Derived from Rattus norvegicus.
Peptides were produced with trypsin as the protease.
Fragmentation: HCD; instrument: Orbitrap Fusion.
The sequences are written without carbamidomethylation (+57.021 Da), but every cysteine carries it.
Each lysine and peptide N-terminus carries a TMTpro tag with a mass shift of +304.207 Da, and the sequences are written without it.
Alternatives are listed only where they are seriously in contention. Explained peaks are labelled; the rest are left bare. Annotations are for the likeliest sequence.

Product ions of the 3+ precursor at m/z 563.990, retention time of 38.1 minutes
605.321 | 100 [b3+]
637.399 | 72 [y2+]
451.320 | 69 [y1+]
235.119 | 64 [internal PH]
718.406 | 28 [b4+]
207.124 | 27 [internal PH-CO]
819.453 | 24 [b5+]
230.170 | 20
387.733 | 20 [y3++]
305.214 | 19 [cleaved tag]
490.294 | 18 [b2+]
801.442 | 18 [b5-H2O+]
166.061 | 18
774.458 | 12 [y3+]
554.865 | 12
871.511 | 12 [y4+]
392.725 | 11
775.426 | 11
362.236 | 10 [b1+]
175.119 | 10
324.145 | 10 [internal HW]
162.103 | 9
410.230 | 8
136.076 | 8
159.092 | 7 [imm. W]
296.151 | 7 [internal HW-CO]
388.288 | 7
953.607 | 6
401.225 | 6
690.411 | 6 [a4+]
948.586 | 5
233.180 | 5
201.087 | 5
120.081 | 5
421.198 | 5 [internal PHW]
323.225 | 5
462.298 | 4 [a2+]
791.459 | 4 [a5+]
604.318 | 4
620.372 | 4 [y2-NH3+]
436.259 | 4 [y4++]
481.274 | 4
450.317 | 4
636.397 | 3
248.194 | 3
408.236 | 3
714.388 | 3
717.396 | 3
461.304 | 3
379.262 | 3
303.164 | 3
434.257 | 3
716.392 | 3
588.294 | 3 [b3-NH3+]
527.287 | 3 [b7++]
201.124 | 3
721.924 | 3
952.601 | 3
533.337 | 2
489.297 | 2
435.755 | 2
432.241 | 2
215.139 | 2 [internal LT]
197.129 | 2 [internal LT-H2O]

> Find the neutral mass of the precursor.
With 1.00728 as the proton mass, (m/z − 1.00728) × 3 = 1688.948 Da.

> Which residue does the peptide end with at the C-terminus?
It is lysine (K).

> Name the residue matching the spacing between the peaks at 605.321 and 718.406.
The residue mass of leucine or isoleucine (L/I) is 113.084, which matches the gap of 113.085.

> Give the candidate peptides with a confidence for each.
GQDLTPHWK, 0.99

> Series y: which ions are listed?
y1, y2, y3 and y4.

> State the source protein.
Protein FAM234B (Fam234b, D3ZWJ9), residues 415 to 423.